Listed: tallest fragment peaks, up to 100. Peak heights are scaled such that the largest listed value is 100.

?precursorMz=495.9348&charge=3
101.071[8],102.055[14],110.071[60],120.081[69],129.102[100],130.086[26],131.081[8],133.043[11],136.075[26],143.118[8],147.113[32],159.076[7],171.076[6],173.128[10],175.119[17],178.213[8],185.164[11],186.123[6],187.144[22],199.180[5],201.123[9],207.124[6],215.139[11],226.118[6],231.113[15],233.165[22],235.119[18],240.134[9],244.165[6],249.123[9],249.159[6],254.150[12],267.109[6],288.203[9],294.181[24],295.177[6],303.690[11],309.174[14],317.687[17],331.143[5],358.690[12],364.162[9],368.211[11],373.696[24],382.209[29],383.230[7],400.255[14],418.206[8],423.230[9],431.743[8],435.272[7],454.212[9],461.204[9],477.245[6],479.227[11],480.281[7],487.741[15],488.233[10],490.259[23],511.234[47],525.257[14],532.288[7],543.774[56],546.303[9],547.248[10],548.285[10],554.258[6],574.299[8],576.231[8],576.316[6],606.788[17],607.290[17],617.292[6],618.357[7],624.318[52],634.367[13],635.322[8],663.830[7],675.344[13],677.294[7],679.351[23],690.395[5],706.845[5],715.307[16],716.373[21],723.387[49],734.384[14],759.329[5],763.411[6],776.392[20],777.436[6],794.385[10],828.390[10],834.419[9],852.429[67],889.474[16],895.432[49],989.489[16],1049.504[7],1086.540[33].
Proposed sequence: KGTLPHEVIGC(cam)FK [confident, 99%]
Modifications: carbamidomethylation on C11; Backbone bonds with an ion: 11 of 12; Order taken from the database: T3-L4
Assigned peaks:
mz,ion
147.113,y1
294.181,y2
454.212,y3
511.234,y4
624.318,y5
723.387,y6
852.429,y7
989.489,y8
1086.540,y9
543.774,y9²⁺
679.351,y12²⁺
186.123,b2
400.255,b4
249.159,b5²⁺
634.367,b6
317.687,b6²⁺
763.411,b7
382.209,b7²⁺
431.743,b8²⁺
129.102,y1-H2O
130.086,y1-NH3
607.290,y5-NH3
834.419,y7-H2O
418.206,y7-NH3²⁺
383.230,b4-NH3
480.281,b5-NH3
309.174,b6-NH3²⁺
373.696,b7-NH3²⁺
423.230,b8-NH3²⁺
490.259,p-NH3³⁺
131.081,int. GT-CO
159.076,int. GT
187.144,int. TL-CO
207.124,int. PH-CO
215.139,int. TL
235.119,int. PH
267.109,int. HE
331.143,int. IGC(cam)
364.162,int. PHE
477.245,int. LPHE
576.316,int. PHEVI
102.055,immonium E
110.071,immonium H
120.081,immonium F
133.043,immonium C(cam)

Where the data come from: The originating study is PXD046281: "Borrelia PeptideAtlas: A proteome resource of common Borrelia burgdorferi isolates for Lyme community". The sample originates from Borreliella burgdorferi. The sample: run type: fraction series; strain: B31-5A4; extract: total proteome, high pH reversed-phase fractionation; fraction: fraction 1.